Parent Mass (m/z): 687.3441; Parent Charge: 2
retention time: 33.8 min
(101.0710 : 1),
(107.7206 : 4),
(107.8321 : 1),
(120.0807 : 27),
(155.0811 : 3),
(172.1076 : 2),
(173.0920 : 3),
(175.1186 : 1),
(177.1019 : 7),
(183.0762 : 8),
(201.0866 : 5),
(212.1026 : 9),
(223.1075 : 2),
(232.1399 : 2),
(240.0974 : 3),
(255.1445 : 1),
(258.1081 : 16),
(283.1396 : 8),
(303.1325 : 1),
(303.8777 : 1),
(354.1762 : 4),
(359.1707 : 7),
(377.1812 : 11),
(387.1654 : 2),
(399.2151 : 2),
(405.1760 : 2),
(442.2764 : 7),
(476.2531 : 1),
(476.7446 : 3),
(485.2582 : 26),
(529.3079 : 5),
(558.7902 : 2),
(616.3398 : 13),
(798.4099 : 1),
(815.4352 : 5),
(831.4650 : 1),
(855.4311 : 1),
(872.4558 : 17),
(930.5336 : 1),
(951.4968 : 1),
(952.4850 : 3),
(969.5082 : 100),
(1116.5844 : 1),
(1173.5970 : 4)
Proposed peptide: EAGFPGQASSPLGR, probability 0.99
Mods: none; Calculated mass: 1372.6735 Da; Precursor error: +0.1 ppm; Share of listed intensity explained: 91%; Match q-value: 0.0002; Protein: Atypical kinase COQ8A, mitochondrial (COQ8A, Q8NI60); Protein positions: 127-140; Taxon: Homo sapiens; Residues the ladder does not order: E1-A2, Q7-A8, P11-L12
Annotated peaks:
| m/z | ion |
|---|---|
| 101.07 | immonium Q |
| 120.08 | immonium F |
| 155.08 | int PG |
| 173.09 | a2 |
| 175.12 | y1 |
| 183.08 | b2-H2O |
| 201.09 | b2 |
| 232.14 | y2 |
| 240.10 | b3-H2O |
| 258.11 | b3 |
| 283.14 | int PGQ |
| 354.18 | int PGQA |
| 359.17 | int GFPG |
| 377.18 | a4 |
| 387.17 | b4-H2O |
| 399.22 | y8-H2O++ |
| 405.18 | b4 |
| 442.28 | y4 |
| 476.25 | y10-H2O++ |
| 476.74 | y10-NH3++ |
| 485.26 | y10++ |
| 529.31 | y5 |
| 558.79 | y11++ |
| 616.34 | y6 |
| 798.41 | y8-NH3 |
| 815.44 | y8 |
| 855.43 | y9-NH3 |
| 872.46 | y9 |
| 951.50 | y10-H2O |
| 952.49 | y10-NH3 |
| 969.51 | y10 |
| 1116.58 | y11 |
| 1173.60 | y12 |

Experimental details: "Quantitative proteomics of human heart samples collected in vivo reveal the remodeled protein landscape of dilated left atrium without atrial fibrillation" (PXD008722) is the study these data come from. Species of origin: Homo sapiens. For digestion, trypsin was used. Acquisition: HCD on Q Exactive.